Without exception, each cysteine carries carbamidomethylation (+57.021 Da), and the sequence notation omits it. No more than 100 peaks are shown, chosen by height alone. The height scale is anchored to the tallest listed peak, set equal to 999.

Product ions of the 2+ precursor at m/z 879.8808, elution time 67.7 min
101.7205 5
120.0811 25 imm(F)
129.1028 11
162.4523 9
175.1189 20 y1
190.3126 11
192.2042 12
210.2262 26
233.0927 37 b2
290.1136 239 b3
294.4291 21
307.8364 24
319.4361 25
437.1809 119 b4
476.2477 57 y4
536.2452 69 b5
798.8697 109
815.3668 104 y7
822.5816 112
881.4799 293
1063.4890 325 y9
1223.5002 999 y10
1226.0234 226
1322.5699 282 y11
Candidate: [+27.9949]-GFGFVCFTSHDEATR 85%; else none of these 15%
PTMs: formylation on the N-terminus | Chemical formula: C77H107N21O25S | Calculated monoisotopic mass: 1757.7468 Da | Explained intensity: 72% | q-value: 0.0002 | Observed mass: 1757.747 Da | Residues whose order the peaks leave open: G1-F2, F7-T8, S9-D11, E12-T14

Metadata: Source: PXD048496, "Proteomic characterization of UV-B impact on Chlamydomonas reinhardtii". The analysed material came from Chlamydomonas reinhardtii. Sample details: material: cells, membrane-enriched pellet; treatment: UV-B; time: 16 h; medium: High Salt Medium. For digestion, trypsin was used. Acquired on Q Exactive HF.